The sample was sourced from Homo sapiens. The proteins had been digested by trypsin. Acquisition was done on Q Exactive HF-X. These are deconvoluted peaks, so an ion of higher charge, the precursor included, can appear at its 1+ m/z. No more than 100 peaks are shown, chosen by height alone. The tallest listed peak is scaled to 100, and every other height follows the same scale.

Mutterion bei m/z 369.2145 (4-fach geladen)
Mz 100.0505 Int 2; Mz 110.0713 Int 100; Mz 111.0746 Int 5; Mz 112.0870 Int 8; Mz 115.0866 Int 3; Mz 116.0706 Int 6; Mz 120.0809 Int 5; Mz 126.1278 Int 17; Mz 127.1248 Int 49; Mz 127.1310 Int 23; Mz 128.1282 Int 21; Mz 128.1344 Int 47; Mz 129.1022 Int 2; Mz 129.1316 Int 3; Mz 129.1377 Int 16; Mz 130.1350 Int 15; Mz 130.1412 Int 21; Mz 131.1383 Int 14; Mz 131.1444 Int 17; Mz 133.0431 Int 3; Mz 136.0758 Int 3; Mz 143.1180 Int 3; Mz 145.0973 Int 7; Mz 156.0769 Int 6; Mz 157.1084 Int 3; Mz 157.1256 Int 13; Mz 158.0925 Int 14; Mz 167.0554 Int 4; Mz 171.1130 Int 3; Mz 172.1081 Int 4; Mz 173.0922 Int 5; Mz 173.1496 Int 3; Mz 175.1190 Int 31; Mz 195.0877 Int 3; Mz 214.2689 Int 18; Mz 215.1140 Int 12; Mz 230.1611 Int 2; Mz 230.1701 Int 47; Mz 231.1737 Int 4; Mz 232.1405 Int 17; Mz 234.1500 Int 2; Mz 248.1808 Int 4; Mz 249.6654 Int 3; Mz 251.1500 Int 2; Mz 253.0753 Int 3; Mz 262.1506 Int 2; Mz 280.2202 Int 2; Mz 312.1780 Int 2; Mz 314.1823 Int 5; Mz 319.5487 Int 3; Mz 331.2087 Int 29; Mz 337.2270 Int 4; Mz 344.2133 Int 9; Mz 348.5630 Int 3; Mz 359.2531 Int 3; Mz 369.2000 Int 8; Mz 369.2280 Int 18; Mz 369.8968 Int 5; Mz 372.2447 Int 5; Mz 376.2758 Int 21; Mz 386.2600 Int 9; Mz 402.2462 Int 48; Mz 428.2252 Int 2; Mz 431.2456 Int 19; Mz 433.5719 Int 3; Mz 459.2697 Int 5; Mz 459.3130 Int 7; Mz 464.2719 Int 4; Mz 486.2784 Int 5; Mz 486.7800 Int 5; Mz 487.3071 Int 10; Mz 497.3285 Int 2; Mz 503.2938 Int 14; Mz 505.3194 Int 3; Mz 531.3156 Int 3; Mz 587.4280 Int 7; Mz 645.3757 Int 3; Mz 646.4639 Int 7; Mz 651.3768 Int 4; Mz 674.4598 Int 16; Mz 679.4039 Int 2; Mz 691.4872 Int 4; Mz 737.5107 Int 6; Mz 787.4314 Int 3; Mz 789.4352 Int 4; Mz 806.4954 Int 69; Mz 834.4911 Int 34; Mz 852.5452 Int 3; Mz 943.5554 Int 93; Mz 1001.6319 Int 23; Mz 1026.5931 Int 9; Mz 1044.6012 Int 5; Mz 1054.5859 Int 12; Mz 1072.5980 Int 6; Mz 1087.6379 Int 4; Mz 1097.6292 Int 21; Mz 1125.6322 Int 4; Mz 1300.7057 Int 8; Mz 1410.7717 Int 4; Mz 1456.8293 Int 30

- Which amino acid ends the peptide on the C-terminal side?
  R = arginine.

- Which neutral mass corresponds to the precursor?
  1472.829 Da, found by subtracting 1.00728 from the m/z and multiplying the difference by 4.

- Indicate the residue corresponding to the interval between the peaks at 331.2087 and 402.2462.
  The step is 71.0375; alanine (A) has residue mass 71.0371 and matches it.

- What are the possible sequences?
  (+229.16)-K(+229.16)SC(+57.02)HTAVGR (0.99)

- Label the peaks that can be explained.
  y1 = 175.1190; y2 = 232.1405; y3 = 331.2087; y4 = 402.2462; y5 = 503.2938; b1 = 587.4280; b2 = 674.4598; b3 = 834.4911; b4++ = 486.2784; b5 = 1072.5980; y1-H2O = 157.1084; y1-NH3 = 158.0925; y2-NH3 = 215.1140; y3-NH3 = 314.1823; b5-H2O = 1054.5859; b6-H2O = 1125.6322; a2 = 646.4639; a3 = 806.4954; a5 = 1044.6012; AV-CO internal = 143.1180; TA-CO internal = 145.0973; AV internal = 171.1130; TA internal = 173.0922; imm H = 110.0713; imm R-NH3 = 112.0870; imm C(cam) = 133.0431; tag ion = 230.1701; tag reporter = 126.1278; tag reporter = 127.1248; tag reporter = 127.1310; tag reporter = 128.1282; tag reporter = 128.1344; tag reporter = 129.1316; tag reporter = 129.1377; tag reporter = 130.1350; tag reporter = 130.1412; tag reporter = 131.1383; tag reporter = 131.1444; imm H 13C = 111.0746; tag ion 13C = 231.1737; b4++ 13C = 486.7800

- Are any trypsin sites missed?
  No cut occurred after K1, so the count is 1.